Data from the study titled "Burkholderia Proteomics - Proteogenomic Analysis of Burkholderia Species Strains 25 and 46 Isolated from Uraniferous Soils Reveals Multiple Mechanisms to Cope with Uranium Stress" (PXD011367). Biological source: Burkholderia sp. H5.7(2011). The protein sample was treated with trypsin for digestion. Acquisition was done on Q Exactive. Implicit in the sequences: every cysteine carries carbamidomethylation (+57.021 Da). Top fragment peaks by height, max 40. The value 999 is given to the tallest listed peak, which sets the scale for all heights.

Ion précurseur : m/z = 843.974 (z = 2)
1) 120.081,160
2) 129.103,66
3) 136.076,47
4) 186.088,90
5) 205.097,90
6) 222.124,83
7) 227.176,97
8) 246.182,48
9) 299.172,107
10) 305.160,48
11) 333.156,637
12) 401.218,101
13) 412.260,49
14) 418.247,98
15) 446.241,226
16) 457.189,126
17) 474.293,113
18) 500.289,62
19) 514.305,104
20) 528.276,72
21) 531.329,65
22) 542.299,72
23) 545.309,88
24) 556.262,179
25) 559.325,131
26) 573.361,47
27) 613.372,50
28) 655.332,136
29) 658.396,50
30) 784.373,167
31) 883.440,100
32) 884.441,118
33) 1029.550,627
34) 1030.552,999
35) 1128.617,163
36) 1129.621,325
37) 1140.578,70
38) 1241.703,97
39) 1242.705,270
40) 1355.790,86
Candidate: FGQILVPTEEVVEVK - 0.99
Molecular formula: C78H127N17O24 | Monoisotopic mass: 1685.9240 Da | Explained intensity: 53% | Cleavages seen: 8 of 14 | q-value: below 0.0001 | Neutral mass: 1685.933 Da | Order taken from the database: F1-G2, P7-E10, V12-E13, V14-K15
Peak identities:
mz,ion
120.08,imm F
129.10,y1-H2O
186.09,int GQ
205.10,b2
227.18,int IL
246.18,y2
299.17,int GQI
305.16,a3
333.16,b3
418.25,a4
446.24,b4
474.29,y4
531.33,a5
542.30,b5-NH3
556.26,int PTEEV
559.33,b5
573.36,y5
655.33,int PTEEVV
658.40,b6
1029.55,y9
1128.62,y10
1241.70,y11